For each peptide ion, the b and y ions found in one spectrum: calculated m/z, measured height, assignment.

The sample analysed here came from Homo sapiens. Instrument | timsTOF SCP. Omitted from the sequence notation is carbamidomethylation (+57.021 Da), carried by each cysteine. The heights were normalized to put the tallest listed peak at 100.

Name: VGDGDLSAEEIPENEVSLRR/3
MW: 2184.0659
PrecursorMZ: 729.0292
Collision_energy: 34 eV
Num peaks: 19
272.124 38 b3
329.146 37 b4
444.173 70 b5
550.296 71 y9(2+)
557.257 70 b6
606.838 64 y10(2+)
630.405 5 y5
644.289 26 b7
671.360 41 y11(2+)
735.881 89 y12(2+)
771.400 40 y13(2+)
814.916 100 y14(2+)
871.458 44 y15(2+)
928.971 37 y16(2+)
957.482 32 y17(2+)
1002.533 27 y8
1014.995 61 y18(2+)
1043.506 42 y19(2+)
1099.585 39 y9

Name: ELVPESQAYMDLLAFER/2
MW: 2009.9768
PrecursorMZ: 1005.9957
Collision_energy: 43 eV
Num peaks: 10
243.134 74 b2
439.255 52 b4
522.267 100 y4
568.298 87 b5
635.351 75 y5
748.435 67 y6
863.462 87 y7
994.503 41 y8
1017.489 52 b9
1157.566 46 y9

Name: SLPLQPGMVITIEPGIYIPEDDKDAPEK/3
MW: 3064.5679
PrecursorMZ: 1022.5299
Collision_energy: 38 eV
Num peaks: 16
276.155 29 y2
298.176 40 b3
411.260 27 b4
539.319 100 b5
687.367 45 y6
693.393 12 b7
710.336 29 y12(2+)
824.433 9 b8
908.436 36 y16(2+)
923.502 16 b9
1015.502 25 y18(2+)
1036.586 19 b10
1072.044 40 y19(2+)
1121.578 35 y20(2+)
1143.516 19 y10
1264.135 15 y23(2+)

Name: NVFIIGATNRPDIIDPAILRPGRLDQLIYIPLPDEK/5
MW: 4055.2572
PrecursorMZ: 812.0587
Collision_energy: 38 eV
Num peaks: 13
214.119 47 b2
361.187 100 b3
474.271 58 b4
488.235 40 y4
587.355 11 b5
644.377 50 b6
698.372 25 y6
811.456 23 y7
868.970 75 b16(2+)
930.504 5 b9
974.519 19 y8
1087.603 23 y9
1328.746 17 y11

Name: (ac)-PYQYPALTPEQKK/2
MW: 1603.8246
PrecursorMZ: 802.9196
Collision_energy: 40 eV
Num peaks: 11
303.134 50 b2
431.193 94 b3
594.256 52 b4
629.362 100 y5
730.409 29 y6
762.346 9 b6
843.493 17 y7
914.531 42 y8
1011.583 31 y9
1174.647 26 y10
1465.769 23 y12

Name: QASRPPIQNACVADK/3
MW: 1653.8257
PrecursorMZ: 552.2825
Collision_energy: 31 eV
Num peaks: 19
262.140 39 y2
287.135 49 b3
333.177 63 y3
389.182 90 y7(2+)
432.245 61 y4
443.236 56 b4
453.211 62 y8(2+)
532.286 89 b10(2+)
540.289 17 b5
592.276 64 y5
606.806 100 y11(2+)
612.301 81 b11(2+)
663.313 34 y6
684.856 52 y12(2+)
728.372 68 y13(2+)
750.426 52 b7
763.891 53 y14(2+)
777.356 41 y7
905.415 42 y8

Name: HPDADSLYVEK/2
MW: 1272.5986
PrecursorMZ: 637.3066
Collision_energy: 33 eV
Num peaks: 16
235.119 42 b2
276.155 100 y2
350.146 58 b3
375.224 61 y3
421.183 72 b4
538.287 100 y4
623.242 83 b6
736.326 53 b7
738.403 97 y6
853.430 23 y7
899.389 37 b8
924.467 49 y8
998.458 15 b9
1039.494 50 y9
1127.500 40 b10
1136.547 30 y10

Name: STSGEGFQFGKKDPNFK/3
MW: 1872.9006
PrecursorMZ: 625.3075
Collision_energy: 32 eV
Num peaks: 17
462.183 24 b5
467.261 59 y8(2+)
505.277 88 y4
604.825 57 y10(2+)
620.304 48 y5
678.359 100 y11(2+)
685.323 35 b13(2+)
706.870 54 y12(2+)
748.399 33 y6
771.391 66 y13(2+)
799.902 58 y14(2+)
843.418 90 y15(2+)
876.494 31 y7
933.515 12 y8
941.400 42 b9
1080.584 52 y9
1355.711 44 y11

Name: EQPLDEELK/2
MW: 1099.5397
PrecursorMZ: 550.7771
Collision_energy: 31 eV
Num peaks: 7
258.108 52 b2
260.197 57 y2
389.239 58 y3
518.282 43 y4
633.309 100 y5
746.393 30 y6
843.446 35 y7

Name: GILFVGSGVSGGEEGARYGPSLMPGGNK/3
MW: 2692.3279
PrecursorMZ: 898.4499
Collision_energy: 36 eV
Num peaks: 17
284.197 94 b3
318.177 49 y3
431.265 44 b4
530.334 75 b5
587.355 53 b6
674.387 20 b7
731.409 17 b8
830.477 57 b9
888.920 56 y18(2+)
900.461 48 y9
917.509 66 b10
957.482 50 y10
981.971 75 y20(2+)
1010.481 62 y21(2+)
1053.997 73 y22(2+)
1082.508 100 y23(2+)
1132.042 64 y24(2+)

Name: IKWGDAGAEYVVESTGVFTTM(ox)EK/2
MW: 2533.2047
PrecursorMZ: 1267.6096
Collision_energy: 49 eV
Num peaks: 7
423.191 87 y3
428.266 100 b3
600.314 73 b5
625.286 65 y5
772.355 27 y6
1029.492 34 y9
1091.516 54 b10

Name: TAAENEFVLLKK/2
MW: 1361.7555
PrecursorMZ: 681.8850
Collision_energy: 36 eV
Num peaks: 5
275.208 100 y2
373.172 74 b4
388.292 17 y3
747.513 43 y6
990.598 66 y8

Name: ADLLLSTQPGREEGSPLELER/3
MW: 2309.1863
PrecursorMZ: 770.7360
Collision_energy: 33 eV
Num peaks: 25
300.155 100 b3
378.716 38 y6(2+)
413.239 72 b4
417.246 21 y3
450.743 49 y8(2+)
526.324 59 b5
546.288 28 y4
613.356 34 b6
641.344 26 b12(2+)
657.836 35 y11(2+)
714.403 35 b7
734.873 40 y13(2+)
756.425 31 y6
777.892 39 b15(2+)
798.902 32 y14(2+)
842.462 57 b8
843.457 23 y7
849.426 33 y15(2+)
892.942 46 y16(2+)
900.479 24 y8
949.484 46 y17(2+)
1006.026 22 y18(2+)
1029.521 36 y9
1062.568 24 y19(2+)
1158.564 8 y10